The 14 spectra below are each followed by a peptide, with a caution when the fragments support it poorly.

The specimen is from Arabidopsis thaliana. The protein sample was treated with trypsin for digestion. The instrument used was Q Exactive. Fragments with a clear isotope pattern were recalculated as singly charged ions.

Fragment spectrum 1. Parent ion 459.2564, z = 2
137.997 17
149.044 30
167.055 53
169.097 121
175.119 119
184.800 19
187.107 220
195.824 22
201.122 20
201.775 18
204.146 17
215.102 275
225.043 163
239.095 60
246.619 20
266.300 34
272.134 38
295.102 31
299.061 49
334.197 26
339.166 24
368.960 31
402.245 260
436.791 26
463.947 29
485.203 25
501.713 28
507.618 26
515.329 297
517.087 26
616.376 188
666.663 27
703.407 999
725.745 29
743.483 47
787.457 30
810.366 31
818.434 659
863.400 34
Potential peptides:
1. VDSTILNR | 99%
Explained peaks:
* 703.407 = y6
* 818.434 = y7
* 515.329 = y4
* 215.102 = b2
* 402.245 = y3
* 187.107 = a2
* 616.376 = y5
* 175.119 = y1
* 272.134 = y2-NH3

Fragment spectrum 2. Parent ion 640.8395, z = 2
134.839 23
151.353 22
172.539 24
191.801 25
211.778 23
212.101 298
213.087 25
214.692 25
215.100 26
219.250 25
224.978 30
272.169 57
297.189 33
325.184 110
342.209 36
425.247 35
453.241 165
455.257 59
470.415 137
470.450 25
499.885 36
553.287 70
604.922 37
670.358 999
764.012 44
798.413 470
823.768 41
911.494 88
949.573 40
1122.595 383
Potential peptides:
1. ASPNIQPANVNR | 90%
Explained peaks:
* 670.358 = y6
* 798.413 = y7
* 1122.595 = y10
* 212.101 = internal PN
* 325.184 = internal PNI
* 911.494 = y8
* 553.287 = y10-NH3^2

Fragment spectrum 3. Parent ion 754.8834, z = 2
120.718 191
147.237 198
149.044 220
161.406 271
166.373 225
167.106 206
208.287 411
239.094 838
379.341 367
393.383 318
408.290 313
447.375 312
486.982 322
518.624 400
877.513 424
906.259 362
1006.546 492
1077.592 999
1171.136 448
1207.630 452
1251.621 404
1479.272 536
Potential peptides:
1. SNTEAELDLFLTR | 90%
Explained peaks:
* 1077.592 = y9
* 1006.546 = y8
* 877.513 = y7

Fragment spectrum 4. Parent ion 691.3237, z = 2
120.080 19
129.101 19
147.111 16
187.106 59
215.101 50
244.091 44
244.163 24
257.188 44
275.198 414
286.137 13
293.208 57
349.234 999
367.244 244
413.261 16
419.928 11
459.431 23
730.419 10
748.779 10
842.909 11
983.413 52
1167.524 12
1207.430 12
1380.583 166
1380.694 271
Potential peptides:
1. DVALDEMMASTAK | 90%
Explained peaks:
* 187.106 = a2
* 983.413 = y9
* 215.101 = b2
* 129.101 = y1-H2O
* 147.111 = y1
* 286.137 = b3
* 1167.524 = y11

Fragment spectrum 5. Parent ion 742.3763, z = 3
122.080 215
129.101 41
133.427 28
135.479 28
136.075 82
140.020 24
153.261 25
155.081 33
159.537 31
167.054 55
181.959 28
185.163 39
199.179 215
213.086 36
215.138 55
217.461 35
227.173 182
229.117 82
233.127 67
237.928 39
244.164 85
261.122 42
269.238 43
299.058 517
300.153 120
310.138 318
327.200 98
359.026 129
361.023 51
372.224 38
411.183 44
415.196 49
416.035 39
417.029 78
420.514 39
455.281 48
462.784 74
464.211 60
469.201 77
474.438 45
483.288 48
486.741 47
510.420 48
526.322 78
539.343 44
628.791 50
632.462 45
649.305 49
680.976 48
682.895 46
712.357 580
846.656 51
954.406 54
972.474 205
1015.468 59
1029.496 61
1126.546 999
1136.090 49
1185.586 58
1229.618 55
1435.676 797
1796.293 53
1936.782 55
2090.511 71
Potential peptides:
1. LIVEAYTPPDPGPYPQDQPK | 99%
Explained peaks:
* 1126.546 = y10
* 1435.676 = y13
* 712.357 = y6
* 310.138 = internal PPD
* 199.179 = a2
* 972.474 = y8
* 227.173 = b2
* 300.153 = internal VEA
* 244.164 = y2
* 136.075 = imm(Y)
* 229.117 = internal VE
* 526.322 = b5
* 469.201 = internal PQDQ
* 233.127 = internal PY-CO
* 1029.496 = y9
* 464.211 = internal PPDPG
* 415.196 = internal PGPY
* 455.281 = b4
* 486.741 = y8^2
* 411.183 = internal TPPD
* 261.122 = internal PY
* 129.101 = y1-H2O
* 372.224 = y3
* 213.086 = internal PD
* 155.081 = internal PG

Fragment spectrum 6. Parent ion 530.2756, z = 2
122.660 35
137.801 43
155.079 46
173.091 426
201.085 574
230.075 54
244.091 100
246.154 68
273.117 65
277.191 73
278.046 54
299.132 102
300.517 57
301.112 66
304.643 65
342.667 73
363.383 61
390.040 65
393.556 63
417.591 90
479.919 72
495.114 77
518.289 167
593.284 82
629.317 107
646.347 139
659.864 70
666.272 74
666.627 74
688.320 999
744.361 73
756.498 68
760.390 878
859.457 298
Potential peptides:
1. AEVNQGNTVK | 90%
Explained peaks:
* 760.390 = y7
* 201.085 = b2
* 173.091 = a2
* 859.457 = y8
* 518.289 = y5
* 646.347 = y6
* 629.317 = y6-NH3
* 273.117 = internal GNT

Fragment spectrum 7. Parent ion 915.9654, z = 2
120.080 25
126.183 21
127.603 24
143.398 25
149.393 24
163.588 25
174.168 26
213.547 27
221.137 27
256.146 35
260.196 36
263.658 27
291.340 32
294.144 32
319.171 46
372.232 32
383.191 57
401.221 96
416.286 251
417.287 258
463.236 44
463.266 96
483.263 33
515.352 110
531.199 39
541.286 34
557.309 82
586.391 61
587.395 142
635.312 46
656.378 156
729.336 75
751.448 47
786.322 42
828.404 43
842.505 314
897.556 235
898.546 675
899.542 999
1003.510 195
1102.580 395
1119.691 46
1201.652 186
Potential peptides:
1. SPGSSDVVVQNESLLSGR | 90%
Explained peaks:
* 1102.580 = y10
* 1003.510 = y9
* 1201.652 = y11
* 729.336 = b8
* 319.171 = y3
* 828.404 = b9
* 531.199 = b6

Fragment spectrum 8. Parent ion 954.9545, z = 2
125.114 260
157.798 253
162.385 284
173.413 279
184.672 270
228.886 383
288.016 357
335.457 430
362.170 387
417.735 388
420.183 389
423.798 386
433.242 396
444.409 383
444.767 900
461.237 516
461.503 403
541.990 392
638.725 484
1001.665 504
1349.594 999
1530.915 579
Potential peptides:
1. VFDVVPFDEDQGTGDLR | 60%
2. anything else | 40%
Explained peaks:
* 1349.594 = y12
* 461.237 = b4
* 433.242 = a4
* 362.170 = b3

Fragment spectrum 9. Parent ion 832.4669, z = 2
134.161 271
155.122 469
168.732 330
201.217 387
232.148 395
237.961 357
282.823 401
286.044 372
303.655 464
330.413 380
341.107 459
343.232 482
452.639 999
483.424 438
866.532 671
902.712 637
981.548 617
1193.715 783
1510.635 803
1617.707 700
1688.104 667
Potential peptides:
1. GNGEILVDPVDVLPVK | 90%
Explained peaks:
* 1193.715 = y11
* 866.532 = y8
* 981.548 = y9
* 343.232 = y3
* 341.107 = b4-NH3

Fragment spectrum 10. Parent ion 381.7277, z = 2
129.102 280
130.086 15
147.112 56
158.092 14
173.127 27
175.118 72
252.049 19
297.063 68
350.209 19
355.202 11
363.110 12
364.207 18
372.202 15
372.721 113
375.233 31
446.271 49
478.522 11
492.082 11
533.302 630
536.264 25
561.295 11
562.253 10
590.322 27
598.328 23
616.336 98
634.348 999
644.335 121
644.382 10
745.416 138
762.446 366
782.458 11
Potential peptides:
1. KTSASIR | 99%
Explained peaks:
* 634.348 = y6
* 533.302 = y5
* 762.446 = precursor
* 372.721 = precursor-H2O^2
* 616.336 = y6-H2O
* 175.118 = y1
* 446.271 = y4
* 375.233 = y3
* 158.092 = y1-NH3

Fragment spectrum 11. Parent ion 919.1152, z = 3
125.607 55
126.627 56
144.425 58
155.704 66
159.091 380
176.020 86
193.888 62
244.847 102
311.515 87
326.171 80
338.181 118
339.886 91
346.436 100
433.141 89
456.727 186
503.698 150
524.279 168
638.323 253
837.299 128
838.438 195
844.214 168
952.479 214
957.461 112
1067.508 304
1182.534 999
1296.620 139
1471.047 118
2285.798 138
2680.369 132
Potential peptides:
1. VFDNIGSQIVGGSWLDDNSLNSVYR | 90%
Explained peaks:
* 1182.534 = y10
* 159.091 = imm(W)
* 1067.508 = y9
* 638.323 = y5
* 952.479 = y8
* 838.438 = y7
* 524.279 = y4
* 338.181 = y2
* 957.461 = b9-NH3

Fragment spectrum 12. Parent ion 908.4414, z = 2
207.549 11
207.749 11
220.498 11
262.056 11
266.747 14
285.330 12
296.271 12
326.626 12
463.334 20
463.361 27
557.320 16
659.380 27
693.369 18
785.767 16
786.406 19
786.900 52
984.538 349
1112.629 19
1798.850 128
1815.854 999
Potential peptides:
1. EDGEASDKPLDNAVLSR | 90%
Explained peaks:
* 1815.854 = precursor
* 984.538 = y9
* 659.380 = y6
* 1112.629 = y10
* 786.406 = y15^2
* 693.369 = y13^2

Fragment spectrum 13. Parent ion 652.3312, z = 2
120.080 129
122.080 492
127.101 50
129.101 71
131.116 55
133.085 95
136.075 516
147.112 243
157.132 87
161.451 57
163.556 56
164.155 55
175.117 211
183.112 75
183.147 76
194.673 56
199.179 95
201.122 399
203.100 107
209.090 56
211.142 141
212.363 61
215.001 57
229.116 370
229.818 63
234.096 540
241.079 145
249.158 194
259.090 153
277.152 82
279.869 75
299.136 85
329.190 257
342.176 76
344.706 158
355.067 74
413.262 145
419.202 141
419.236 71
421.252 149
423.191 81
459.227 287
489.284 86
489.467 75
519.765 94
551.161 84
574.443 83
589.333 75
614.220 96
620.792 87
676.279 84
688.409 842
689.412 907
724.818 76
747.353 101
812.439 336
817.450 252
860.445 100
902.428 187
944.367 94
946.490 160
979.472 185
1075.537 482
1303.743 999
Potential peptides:
1. VEEEEPAVFVR | 99%
Explained peaks:
* 688.409 = y6
* 1075.537 = y9
* 201.122 = a2
* 229.116 = b2
* 817.450 = y7
* 175.117 = y1
* 946.490 = y8
* 344.706 = y6^2
* 421.252 = y3
* 120.080 = imm(F)

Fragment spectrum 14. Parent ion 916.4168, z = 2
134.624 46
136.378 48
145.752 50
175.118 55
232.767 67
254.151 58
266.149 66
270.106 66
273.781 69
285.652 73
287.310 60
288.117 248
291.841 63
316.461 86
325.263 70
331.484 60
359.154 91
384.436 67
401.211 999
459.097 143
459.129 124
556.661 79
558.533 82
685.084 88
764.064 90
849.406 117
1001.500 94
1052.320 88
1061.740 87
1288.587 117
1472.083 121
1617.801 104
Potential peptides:
1. DTAAWGDNPNEFIPER | 90%
Explained peaks:
* 401.211 = y3
* 288.117 = b3
* 1001.500 = y8
* 359.154 = b4
* 270.106 = b3-H2O
* 175.118 = y1